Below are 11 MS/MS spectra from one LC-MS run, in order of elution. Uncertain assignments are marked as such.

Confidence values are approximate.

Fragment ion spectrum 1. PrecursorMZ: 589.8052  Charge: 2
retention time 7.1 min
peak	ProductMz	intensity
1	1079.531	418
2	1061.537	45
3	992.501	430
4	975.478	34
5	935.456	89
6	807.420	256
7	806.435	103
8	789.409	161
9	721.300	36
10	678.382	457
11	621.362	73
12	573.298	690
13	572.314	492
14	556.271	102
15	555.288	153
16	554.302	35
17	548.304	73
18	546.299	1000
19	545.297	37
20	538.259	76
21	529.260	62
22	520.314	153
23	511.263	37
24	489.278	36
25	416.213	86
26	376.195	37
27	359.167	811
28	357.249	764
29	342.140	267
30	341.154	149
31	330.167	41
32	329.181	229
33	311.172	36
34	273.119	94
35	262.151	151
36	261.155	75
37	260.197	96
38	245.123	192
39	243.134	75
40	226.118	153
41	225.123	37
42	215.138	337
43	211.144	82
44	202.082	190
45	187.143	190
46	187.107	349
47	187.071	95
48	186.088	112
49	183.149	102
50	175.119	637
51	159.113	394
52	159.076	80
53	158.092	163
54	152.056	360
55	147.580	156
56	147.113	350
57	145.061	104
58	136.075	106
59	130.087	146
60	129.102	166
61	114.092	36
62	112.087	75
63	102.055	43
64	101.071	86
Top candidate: VSGQQ[Deamidated]GTYPIK - favoured / VSGQ[Deamidated]QGTYPIK - outside chance
The fragments leave the site open.
Peak assignments (top candidate):
ion	m/z
y(3)	357.25
y(6)	678.38
y(9)	992.50
y(10)	1079.53
a(2)	159.11
y(1)	147.11
b(2)	187.11
y(7)	807.42
y(1)-H2O	129.10
y(7)-H2O	789.41
b(3)-H2O	226.12
y(4)	520.31
y(1)-NH3	130.09
Y immonium	136.08
y(2)	260.20
int SGQ	273.12
Q immonium	101.07
y(5)	621.36
y(10)-H2O	1061.54
y(9)-NH3	975.48

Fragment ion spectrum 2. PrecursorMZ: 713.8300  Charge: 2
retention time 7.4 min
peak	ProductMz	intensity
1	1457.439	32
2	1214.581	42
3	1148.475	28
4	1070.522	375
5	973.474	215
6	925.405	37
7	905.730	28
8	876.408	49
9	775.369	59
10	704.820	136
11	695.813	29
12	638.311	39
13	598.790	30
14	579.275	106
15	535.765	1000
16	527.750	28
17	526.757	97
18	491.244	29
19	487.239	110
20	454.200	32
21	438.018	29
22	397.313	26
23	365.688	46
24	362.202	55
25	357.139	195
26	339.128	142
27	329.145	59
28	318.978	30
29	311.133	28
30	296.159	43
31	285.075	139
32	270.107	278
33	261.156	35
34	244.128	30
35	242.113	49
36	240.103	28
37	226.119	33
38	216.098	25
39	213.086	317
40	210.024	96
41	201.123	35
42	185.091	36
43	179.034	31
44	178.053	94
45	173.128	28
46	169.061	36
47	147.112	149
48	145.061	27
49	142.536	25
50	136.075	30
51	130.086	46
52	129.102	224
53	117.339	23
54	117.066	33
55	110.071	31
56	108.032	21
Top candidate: TE[Dehydrated]GSPPTHFETNK - uncertain / T[Dehydrated]EGSPPTHFETNK - outside chance
The fragments leave the site open.
Peak assignments (top candidate):
ion	m/z
y(9) 2+	535.77
y(9)	1070.52
b(2)	213.09
b(3)	270.11
y(1)-H2O	129.10
y(8)	973.47
b(4)	357.14
y(1)	147.11
b(4)-H2O	339.13
precursor-H2O 2+	704.82
y(8) 2+	487.24
y(10) 2+	579.28
y(9)-H2O 2+	526.76
a(4)	329.15
y(6)	775.37
y(3)	362.20
a(3)	242.11
y(1)-NH3	130.09
int PPT	296.16
y(11)	1214.58
y(5)	638.31
a(2)	185.09
int E[Dehydrated]G	169.06
y(2)	261.16
int GS-CO	117.07
H immonium	110.07
y(2)-NH3	244.13
y(11)-H2O 2+	598.79
y(4)	491.24
int GS	145.06
int TN	216.10

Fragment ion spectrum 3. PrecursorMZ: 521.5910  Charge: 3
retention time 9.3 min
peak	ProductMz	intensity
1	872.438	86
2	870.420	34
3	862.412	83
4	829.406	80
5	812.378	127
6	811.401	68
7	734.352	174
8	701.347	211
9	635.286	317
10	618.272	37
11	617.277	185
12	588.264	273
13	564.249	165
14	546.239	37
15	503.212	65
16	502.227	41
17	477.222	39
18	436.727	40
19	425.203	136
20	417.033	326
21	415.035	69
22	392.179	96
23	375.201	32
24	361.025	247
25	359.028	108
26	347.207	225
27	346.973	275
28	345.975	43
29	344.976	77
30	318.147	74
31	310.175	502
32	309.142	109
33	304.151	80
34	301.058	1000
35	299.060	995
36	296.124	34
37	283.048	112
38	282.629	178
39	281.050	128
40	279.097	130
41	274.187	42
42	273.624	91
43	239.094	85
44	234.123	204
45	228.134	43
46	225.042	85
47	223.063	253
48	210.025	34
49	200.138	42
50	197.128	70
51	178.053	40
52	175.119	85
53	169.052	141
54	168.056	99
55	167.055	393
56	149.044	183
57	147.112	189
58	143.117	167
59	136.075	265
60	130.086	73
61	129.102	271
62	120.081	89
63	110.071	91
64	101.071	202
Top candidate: [Carbamidomethyl]-APHNSAVQIYDYK - uncertain / APH[Carbamidomethyl]NSAVQIYDYK - outside chance
The fragments leave the site open.
Peak assignments (top candidate):
ion	m/z
y(2)	310.18
b(6)	635.29
y(4)	588.26
y(1)-H2O	129.10
Y immonium	136.08
y(5)	701.35
a(1)	101.07
y(1)	147.11
b(6)-H2O	617.28
b(5) 2+	282.63
b(7)	734.35
b(5)	564.25
y(3)	425.20
y(6)-NH3	812.38
b(6)-H2O 2+	309.14
int IYD	392.18
H immonium	110.07
b(5)-H2O 2+	273.62
b(8)	862.41
y(6)	829.41
b(6) 2+	318.15
y(1)-NH3	130.09
y(6)-H2O	811.40
b(4)	477.22
b(5)-H2O	546.24

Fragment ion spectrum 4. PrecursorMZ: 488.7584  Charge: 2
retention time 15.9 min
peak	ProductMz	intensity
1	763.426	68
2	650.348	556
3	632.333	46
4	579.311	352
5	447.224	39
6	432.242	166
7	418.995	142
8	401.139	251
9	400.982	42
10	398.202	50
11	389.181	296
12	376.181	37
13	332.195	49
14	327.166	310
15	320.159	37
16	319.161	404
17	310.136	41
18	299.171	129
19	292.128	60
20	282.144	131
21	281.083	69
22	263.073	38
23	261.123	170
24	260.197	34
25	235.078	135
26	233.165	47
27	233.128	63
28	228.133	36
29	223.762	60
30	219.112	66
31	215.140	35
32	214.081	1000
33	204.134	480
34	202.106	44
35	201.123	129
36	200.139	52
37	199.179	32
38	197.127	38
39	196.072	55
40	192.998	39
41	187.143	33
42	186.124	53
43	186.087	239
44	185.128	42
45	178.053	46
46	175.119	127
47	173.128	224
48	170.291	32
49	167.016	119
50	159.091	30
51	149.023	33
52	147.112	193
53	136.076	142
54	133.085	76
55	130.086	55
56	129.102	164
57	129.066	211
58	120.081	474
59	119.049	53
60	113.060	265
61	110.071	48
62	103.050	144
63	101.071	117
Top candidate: [Formyl]-GQIAFIDGK - probable
Peak assignments:
ion	m/z
b(2)	214.08
y(6)	650.35
y(2)	204.13
F immonium	120.08
y(3)	319.16
y(5)	579.31
b(3)	327.17
a(2)	186.09
y(1)	147.11
y(4)	432.24
y(1)-H2O	129.10
a(3)	299.17
Q immonium	101.07
y(7)	763.43
int AF	219.11
y(1)-NH3	130.09
b(2)-H2O	196.07
y(2)-H2O	186.12
b(4)	398.20
int IAF	332.20
y(6)-H2O	632.33
int IA	185.13
b(3)-NH3	310.14
int AFID	447.22

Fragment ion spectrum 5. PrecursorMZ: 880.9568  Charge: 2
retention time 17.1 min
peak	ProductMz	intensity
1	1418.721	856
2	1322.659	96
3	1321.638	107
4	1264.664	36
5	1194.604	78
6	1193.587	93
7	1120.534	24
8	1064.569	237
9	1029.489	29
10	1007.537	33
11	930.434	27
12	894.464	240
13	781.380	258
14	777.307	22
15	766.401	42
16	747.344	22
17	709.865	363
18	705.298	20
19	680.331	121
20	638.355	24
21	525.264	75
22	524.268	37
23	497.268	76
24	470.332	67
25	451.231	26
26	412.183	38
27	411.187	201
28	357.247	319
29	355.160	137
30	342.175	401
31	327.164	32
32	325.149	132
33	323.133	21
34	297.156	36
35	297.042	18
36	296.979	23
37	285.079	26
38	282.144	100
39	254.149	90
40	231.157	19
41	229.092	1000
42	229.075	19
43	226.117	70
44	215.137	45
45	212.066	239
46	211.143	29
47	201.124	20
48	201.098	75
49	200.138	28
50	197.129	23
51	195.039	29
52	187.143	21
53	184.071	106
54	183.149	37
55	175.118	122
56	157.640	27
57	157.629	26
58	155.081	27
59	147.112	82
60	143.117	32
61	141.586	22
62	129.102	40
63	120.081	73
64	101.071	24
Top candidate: NNLPGAEGLLTTQFER selected as M+1 - secure
Peak assignments:
ion	m/z
b(2)	229.09
y(13)	1418.72
b(3)	342.18
y(13) 2+	709.87
y(6)	781.38
y(7)	894.46
b(2)-NH3	212.07
y(9)	1064.57
int PGAE	355.16
b(3)-NH3	325.15
y(1)	175.12
y(5)	680.33
a(2)	201.10
int PGAEGL	525.26
F immonium	120.08
int PGA	226.12
int LT	215.14
y(14) 2+	766.40
int PGAEG	412.18
int LP-CO	183.15
int LP	211.14
int PG	155.08
y(3)	451.23
Q immonium	101.07
int LT-H2O	197.13
int LT-CO	187.14

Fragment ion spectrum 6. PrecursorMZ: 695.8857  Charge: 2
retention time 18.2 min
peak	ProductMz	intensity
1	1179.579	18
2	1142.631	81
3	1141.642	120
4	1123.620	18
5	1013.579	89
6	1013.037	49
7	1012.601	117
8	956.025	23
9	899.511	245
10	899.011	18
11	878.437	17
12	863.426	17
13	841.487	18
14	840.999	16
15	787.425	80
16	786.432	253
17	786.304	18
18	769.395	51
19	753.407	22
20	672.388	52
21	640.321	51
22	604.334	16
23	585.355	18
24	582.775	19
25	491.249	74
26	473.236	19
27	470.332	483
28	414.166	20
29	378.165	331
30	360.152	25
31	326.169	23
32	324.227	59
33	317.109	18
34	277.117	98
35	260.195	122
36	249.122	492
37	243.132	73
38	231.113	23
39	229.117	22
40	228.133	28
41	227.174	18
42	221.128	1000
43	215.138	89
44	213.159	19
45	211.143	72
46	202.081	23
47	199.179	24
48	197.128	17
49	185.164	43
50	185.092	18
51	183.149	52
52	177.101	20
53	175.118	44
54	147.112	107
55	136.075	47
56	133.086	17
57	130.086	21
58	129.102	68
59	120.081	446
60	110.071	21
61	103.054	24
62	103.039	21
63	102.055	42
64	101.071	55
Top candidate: TFELLNSDPILK selected as M+1 - secure
Peak assignments:
ion	m/z
a(2)	221.13
b(2)	249.12
y(4)	470.33
F immonium	120.08
b(3)	378.17
y(7)	786.43
y(8)	899.51
y(2)	260.20
y(10)	1141.64
y(9)	1012.60
y(1)	147.11
int FE	277.12
int EL-CO	215.14
b(4)	491.25
int EL	243.13
int PI	211.14
y(1)-H2O	129.10
int PIL	324.23
int PI-CO	183.15
y(6)	672.39
E immonium	102.06
int LN	228.13
b(3)-H2O	360.15
int LL-CO	199.18
int DPI	326.17
b(2)-H2O	231.11
int NS	202.08
y(1)-NH3	130.09
b(4)-H2O	473.24
int LL	227.17
y(5)	585.36
int NSD	317.11
b(5)	604.33

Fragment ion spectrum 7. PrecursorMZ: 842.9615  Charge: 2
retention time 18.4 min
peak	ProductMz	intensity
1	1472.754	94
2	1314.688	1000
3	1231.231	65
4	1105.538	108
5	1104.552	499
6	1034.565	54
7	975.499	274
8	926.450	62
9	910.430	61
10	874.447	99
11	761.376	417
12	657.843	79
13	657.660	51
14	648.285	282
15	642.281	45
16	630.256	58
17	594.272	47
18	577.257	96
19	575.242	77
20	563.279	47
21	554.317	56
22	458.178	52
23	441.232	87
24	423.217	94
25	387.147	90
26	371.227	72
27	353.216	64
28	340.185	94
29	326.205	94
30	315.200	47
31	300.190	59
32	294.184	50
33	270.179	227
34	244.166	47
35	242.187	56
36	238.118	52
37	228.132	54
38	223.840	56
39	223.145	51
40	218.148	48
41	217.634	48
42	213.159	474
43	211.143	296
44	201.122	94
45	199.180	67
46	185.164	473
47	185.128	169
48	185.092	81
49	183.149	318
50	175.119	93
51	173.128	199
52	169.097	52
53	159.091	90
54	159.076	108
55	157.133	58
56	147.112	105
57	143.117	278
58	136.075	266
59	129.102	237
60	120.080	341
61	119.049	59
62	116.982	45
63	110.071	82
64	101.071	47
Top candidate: VLGTPIETIIATED[Carbamidomethyl]R - uncertain / VLGTPIETIIATE[Carbamidomethyl]DR - outside chance
The fragments leave the site open.
Peak assignments (top candidate):
ion	m/z
y(11)	1314.69
y(9)	1104.55
b(2)	213.16
a(2)	185.16
y(6)	761.38
int PI-CO	183.15
int PI	211.14
y(5)	648.29
y(8)	975.50
b(3)	270.18
int IA	185.13
int GT	159.08
y(7)	874.45
y(4)	577.26
y(13)	1472.75
int PIE	340.19
y(1)	175.12
int TPIE	441.23
y(11) 2+	657.84
b(4)	371.23
b(4)-H2O	353.22
int IA-CO	157.13
a(3)	242.19
int PIETI	554.32

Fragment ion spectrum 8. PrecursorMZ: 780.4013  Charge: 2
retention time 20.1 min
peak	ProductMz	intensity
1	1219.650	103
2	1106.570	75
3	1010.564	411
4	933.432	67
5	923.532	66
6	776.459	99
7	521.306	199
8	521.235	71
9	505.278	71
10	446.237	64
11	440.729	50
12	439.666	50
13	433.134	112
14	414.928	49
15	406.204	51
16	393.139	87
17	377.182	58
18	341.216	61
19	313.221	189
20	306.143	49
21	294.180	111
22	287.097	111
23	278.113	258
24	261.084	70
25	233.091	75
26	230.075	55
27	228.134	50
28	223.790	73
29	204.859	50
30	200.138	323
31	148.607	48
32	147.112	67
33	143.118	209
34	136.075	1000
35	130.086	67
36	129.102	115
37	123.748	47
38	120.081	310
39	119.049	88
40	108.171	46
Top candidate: YNDGVSFAAINIFK selected as M+1 - secure
Peak assignments:
ion	m/z
Y immonium	136.08
y(9)	1010.56
int IN-CO	200.14
F immonium	120.08
b(2)	278.11
y(4)	521.31
y(1)-H2O	129.10
b(4)-NH3	433.13
int NDG	287.10
y(2)	294.18
y(7)	776.46
b(3)	393.14
b(2)-NH3	261.08
y(1)	147.11
y(1)-NH3	130.09
y(8)	923.53
int INI	341.22
int SFAA	377.18
int ND	230.08
int IN	228.13
int SFA	306.14

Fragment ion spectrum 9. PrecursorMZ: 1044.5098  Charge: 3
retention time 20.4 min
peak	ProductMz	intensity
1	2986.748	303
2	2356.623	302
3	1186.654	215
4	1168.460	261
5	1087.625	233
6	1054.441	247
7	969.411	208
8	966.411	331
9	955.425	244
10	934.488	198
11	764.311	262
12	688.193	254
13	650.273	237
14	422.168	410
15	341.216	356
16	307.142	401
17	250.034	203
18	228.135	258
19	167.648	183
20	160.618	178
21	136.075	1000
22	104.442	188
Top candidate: LLNLASSTLTSSQYILEQDSTTNDLDC[Carbamidomethyl]K selected as M+1 - probable
Peak assignments:
ion	m/z
Y immonium	136.08
y(3)	422.17
y(2)	307.14
b(3)	341.22
y(8)	966.41
y(6)	764.31
y(10)	1168.46
y(5)	650.27

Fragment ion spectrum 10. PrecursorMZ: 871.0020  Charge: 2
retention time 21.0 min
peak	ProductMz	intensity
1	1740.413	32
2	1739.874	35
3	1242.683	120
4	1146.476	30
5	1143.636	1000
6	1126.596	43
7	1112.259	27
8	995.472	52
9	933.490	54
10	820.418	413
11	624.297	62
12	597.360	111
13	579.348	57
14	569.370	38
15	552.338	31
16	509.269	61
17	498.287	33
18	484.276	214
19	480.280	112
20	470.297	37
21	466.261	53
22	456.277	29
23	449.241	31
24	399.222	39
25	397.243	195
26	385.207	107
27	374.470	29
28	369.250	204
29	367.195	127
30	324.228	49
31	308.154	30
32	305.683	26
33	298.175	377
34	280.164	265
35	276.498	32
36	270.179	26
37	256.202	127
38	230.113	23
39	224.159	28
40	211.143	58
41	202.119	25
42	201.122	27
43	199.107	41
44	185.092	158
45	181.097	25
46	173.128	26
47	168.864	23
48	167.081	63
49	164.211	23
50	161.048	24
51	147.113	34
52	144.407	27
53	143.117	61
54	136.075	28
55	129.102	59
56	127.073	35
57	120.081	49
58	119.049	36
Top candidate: ISPSLVPLLPVDTNFK selected as M+1 - secure
Peak assignments:
ion	m/z
y(10)	1143.64
y(7)	820.42
b(3)	298.18
b(3)-H2O	280.16
int PSLV	397.24
int SP	185.09
b(4)-H2O	367.20
b(5)-H2O	480.28
b(6)	597.36
b(4)	385.21
int SP-H2O	167.08
y(5)	624.30
y(4)	509.27
y(1)-H2O	129.10
int PL	211.14
b(6)-H2O	579.35
y(8)	933.49
int PLL	324.23
F immonium	120.08
y(10)-NH3	1126.60
a(5)	470.30
y(1)	147.11
b(5)	498.29
b(2)	201.12
a(3)	270.18
a(2)	173.13

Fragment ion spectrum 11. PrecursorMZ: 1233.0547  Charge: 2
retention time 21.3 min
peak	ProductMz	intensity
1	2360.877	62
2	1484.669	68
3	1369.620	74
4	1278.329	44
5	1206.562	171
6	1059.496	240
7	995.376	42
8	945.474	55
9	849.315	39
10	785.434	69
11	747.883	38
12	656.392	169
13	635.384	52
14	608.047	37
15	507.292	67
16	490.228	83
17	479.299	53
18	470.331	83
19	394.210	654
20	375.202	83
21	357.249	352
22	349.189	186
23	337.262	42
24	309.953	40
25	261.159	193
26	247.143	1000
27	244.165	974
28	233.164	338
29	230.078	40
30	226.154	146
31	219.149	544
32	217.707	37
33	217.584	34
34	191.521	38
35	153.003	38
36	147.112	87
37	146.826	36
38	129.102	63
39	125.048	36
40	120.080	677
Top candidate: FVFINDDEDYFNC[Carbamidomethyl]EGEILPK selected as M+1 - secure
Peak assignments:
ion	m/z
b(2)	247.14
y(2)	244.17
F immonium	120.08
b(3)	394.21
a(2)	219.15
y(3)	357.25
int FI-CO	233.16
y(9)	1059.50
int FI	261.16
y(10)	1206.56
y(6)	656.39
y(2)-H2O	226.15
y(1)	147.11
int FIN	375.20
y(4)	470.33
int FIND	490.23
y(11)	1369.62
y(7)	785.43
y(12)	1484.67
b(4)	507.29
y(1)-H2O	129.10
y(8)	945.47
a(4)	479.30
int ND	230.08

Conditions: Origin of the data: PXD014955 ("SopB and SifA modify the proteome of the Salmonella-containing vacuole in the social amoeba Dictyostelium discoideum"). The study's record names Dictyostelium discoideum and Salmonella enterica subsp. enterica serovar Typhimurium str. 14028S. The study asks how the Salmonella Typhimurium effectors SopB and SifA remodel the Salmonella-containing vacuole in the amoeba Dictyostelium discoideum. Fractions enriched in the vacuoles were isolated from amoebae infected with wild-type, sopB or sifA bacteria and analysed by gel-fractionated shotgun proteomics. Experimental condition: fraction: gel slice 2. Proteins were cut into peptides with trypsin. MS2 spectra: HCD, acquired on Q Exactive.